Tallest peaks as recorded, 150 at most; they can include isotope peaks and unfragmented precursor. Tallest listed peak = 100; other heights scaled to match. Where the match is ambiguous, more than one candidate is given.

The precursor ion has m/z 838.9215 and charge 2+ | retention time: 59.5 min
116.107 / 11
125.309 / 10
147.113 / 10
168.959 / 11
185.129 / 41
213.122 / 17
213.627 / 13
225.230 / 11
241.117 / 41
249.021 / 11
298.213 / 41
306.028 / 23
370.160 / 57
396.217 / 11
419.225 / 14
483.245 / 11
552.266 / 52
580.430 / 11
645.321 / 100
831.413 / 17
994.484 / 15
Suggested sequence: [+26.0157]-VDELSLYSVPEGQSK
Reliability: good, 90%
Lower-ranked matches: none in contention
Modifications: an acetaldehyde adduct on the N-terminus
Monoisotopic mass: 1675.8305 Da
Cleavages seen: 8 of 14
Protein: MICOS complex subunit MIC26 (APOO, Q9BUR5)
Residues: 37-51
Organism: Homo sapiens
Fragment matches: 645.321 y6; 370.160 b3; 552.266 b5-H2O; 241.117 b2; 831.413 y8; 213.122 a2; 994.484 y9; 419.225 y4; 483.245 b4; 147.113 y1

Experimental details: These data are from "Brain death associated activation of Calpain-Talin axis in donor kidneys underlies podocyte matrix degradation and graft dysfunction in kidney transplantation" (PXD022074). The specimen is from Homo sapiens. The sample: run type: fraction series; material: kidney cortex biopsy, pooled; fraction: gel slice 21. The protease used was trypsin. Acquisition was done on Q Exactive HF.